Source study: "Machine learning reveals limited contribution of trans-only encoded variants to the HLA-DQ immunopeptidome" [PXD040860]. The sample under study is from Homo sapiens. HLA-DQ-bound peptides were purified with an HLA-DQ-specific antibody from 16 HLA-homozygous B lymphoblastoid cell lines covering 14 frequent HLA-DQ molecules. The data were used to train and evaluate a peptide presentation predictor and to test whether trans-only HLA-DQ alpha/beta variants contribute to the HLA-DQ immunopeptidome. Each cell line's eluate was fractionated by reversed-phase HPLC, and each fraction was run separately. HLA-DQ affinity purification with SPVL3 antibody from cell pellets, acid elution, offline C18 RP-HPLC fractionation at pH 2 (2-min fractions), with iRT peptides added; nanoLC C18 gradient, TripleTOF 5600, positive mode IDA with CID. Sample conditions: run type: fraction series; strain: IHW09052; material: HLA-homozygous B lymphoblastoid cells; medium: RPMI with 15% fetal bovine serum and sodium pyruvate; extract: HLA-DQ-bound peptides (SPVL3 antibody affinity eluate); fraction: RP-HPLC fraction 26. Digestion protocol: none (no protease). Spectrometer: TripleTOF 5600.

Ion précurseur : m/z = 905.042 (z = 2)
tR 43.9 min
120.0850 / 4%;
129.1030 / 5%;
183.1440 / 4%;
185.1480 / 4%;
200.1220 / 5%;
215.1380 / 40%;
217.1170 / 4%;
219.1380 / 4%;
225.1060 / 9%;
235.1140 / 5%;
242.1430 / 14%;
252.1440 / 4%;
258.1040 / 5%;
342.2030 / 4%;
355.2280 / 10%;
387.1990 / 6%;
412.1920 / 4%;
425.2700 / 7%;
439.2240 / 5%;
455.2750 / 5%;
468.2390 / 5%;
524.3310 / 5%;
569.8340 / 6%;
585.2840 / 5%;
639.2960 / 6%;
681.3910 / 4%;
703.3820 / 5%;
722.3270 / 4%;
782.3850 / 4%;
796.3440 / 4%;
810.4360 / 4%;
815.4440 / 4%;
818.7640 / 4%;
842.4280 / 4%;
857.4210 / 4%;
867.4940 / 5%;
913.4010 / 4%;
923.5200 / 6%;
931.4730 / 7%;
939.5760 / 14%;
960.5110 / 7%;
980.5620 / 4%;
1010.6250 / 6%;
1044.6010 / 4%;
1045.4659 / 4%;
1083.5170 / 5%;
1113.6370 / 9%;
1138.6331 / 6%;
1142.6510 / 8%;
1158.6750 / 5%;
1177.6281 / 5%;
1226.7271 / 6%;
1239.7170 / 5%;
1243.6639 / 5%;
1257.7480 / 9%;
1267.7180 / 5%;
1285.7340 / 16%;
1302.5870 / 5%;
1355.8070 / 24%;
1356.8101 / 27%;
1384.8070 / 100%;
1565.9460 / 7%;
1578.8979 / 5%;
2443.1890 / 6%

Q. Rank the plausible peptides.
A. LQLVEISRAQFVPLPV
Confidence: almost certain, 99%

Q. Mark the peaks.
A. y2 at 215.14, b2 at 242.14, internal LVE at 342.20, b3 at 355.23, y4 at 425.27, y5 at 524.33, b10^2 at 569.83, b8 at 939.58, b9 at 1010.63, y10 at 1113.64, b10 at 1138.63, y11 at 1226.73, b11-H2O at 1267.72, b11 at 1285.73, y12 at 1355.81, a12 at 1356.81, b12 at 1384.81

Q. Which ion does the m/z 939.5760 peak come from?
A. The peak at m/z 939.5760 comes from b8, that is, the first 8 residues (LQLVEISR), charge 1+.

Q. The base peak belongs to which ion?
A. m/z 1384.8070 corresponds to b12, i.e. the first 12 residues (LQLVEISRAQFV), charge 1+.

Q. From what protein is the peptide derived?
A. Alpha-2-HS-glycoprotein (AHSG, P12763, Bos taurus), residues 180 to 195.